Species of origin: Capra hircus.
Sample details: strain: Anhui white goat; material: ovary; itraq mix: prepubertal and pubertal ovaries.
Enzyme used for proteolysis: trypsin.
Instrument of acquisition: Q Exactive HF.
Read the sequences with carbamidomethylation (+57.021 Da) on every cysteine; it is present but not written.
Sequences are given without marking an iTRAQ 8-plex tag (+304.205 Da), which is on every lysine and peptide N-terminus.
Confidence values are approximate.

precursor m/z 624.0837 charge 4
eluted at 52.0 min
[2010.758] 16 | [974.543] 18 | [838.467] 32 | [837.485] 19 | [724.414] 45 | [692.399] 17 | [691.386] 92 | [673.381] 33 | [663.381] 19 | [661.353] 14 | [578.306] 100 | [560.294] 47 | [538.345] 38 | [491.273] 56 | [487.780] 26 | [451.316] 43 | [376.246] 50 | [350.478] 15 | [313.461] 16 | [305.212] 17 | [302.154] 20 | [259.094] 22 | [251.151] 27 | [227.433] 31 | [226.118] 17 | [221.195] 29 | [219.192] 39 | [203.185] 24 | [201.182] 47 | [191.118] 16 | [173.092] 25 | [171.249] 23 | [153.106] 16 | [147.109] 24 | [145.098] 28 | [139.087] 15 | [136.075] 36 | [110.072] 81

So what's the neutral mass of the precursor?
2492.306 Da, obtained as 4 × (m/z − 1.00728).

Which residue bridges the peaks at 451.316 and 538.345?
The residue mass of serine (S) is 87.032, which matches the gap of 87.029.

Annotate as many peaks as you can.
451.316 is y1, 538.345 is y2, 724.414 is y4, 837.485 is y5, 974.543 is y6, 487.780 is y6^2, 376.246 is b1, 491.273 is b2, 578.306 is b3, 691.386 is b4, 838.467 is b5, 560.294 is b3-H2O, 673.381 is b4-H2O, 173.092 is int. AT, 110.072 is H immonium, 136.075 is Y immonium, 305.212 is whole tag

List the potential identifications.
AN(deam)SLFATAFYQHLADSK, very high, 99%